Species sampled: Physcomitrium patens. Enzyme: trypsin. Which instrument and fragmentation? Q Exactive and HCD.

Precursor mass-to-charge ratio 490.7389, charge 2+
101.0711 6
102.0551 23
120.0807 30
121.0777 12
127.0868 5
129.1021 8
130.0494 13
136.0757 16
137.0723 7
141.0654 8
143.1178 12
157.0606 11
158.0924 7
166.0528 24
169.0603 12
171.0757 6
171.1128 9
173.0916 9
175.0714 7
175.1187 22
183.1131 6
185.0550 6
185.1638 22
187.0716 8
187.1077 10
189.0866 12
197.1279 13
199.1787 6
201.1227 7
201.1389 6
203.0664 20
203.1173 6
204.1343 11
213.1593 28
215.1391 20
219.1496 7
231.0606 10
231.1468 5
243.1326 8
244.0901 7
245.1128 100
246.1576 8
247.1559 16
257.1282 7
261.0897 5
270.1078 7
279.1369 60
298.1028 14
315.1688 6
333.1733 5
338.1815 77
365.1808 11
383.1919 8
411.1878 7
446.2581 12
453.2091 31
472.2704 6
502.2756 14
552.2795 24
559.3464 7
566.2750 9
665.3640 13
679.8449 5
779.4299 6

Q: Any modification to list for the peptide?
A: No, none to report.

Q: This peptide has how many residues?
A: 8 residues in total.

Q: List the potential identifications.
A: {"EGELVDYR": "99%"}

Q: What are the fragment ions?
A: a1 = 102.0551, immonium Y = 136.0757, y1-NH3 = 158.0924, b2-H2O = 169.0603, y1 = 175.1187, b2 = 187.0716, b3-H2O = 298.1028, y2 = 338.1815, b4-H2O = 411.1878, y3 = 453.2091, y4 = 552.2795, y5 = 665.3640

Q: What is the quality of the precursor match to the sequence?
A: The m/z should be 490.7378 in theory, so the error is +2.2 ppm.